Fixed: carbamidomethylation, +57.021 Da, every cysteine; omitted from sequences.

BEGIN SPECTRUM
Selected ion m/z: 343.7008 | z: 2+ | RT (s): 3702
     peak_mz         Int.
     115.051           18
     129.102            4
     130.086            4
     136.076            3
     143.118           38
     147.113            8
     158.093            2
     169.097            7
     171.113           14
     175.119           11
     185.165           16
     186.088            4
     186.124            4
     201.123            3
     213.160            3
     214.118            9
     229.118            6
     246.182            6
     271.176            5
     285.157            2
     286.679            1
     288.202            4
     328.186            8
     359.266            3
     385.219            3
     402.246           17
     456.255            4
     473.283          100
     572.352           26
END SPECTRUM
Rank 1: NAVAGVR - probable, 90%
Modifications: none | Elemental formula: C28H51N11O9 | Monoisotopic mass: 685.3871 Da | Mass error: -0.1 ppm | Explained intensity: 20% | Bonds covered: 4 of 6 | Measured neutral mass: 685.387 Da | Residues whose order the peaks leave open: A4-V6
What each peak is: a(2) at 158.093, y(1) at 175.119, b(2) at 186.088, b(3) at 285.157, y(6)^2 at 286.679, y(4)-NH3 at 385.219, y(4) at 402.246, y(6) at 572.352

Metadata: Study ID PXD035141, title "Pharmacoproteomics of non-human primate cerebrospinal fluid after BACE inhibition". The sample under study is from Macaca mulatta. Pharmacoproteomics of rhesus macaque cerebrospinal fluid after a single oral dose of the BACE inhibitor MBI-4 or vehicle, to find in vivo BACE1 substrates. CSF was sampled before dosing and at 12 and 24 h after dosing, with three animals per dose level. Recorded for this sample: material: cerebrospinal fluid. Enzyme used for proteolysis: trypsin. The instrument was Q Exactive, and the fragmentation method was HCD.